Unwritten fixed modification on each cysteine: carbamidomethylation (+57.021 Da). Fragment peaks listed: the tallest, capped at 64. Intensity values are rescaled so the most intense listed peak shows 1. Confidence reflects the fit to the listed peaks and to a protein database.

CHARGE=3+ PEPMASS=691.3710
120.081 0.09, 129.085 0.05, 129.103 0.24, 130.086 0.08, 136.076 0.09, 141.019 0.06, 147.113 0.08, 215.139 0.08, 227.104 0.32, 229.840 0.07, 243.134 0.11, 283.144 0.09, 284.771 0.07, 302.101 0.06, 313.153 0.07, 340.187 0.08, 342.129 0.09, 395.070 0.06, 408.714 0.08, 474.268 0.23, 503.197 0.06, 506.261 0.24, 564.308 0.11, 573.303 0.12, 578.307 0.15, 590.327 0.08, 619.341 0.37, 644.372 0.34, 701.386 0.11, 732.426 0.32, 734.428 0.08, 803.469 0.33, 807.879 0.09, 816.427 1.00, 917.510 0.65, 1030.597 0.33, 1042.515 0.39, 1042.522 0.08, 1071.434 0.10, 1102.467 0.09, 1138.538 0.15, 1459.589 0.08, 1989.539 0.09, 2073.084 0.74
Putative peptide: SERSIKDPELNALLNSSAK [99%]
Mass error: +0.1 ppm
Explained intensity: 63%
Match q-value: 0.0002
Observed mass: 2071.091 Da
Order taken from the database: S1-I5, P8-E9, N15-A18
What each peak is: 129.103 is y(1)-H2O | 130.086 is y(1)-NH3 | 147.113 is y(1) | 215.139 is EL-CO internal | 227.104 is PE internal | 243.134 is EL internal | 340.187 is PEL internal | 342.129 is DPE internal | 408.714 is b(7)++ | 506.261 is y(5) | 573.303 is b(5) | 578.307 is b(10)++ | 619.341 is y(6) | 701.386 is b(6) | 732.426 is y(7) | 803.469 is y(8) | 816.427 is b(7) | 917.510 is y(9) | 1030.597 is y(10) | 1042.515 is b(9)

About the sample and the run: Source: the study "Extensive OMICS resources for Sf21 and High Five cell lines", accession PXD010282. The study covers Spodoptera frugiperda and Trichoplusia ni. Experimental condition: strain: High Five; material: cells; extract: tryptic peptides, high pH reversed-phase prefractionated; method: MaxQuant Andromeda peak list, HCD FTMS. Proteins were cut into peptides with trypsin. Fragment m/z values are singly charged equivalents where a charge could be assigned, and as recorded otherwise.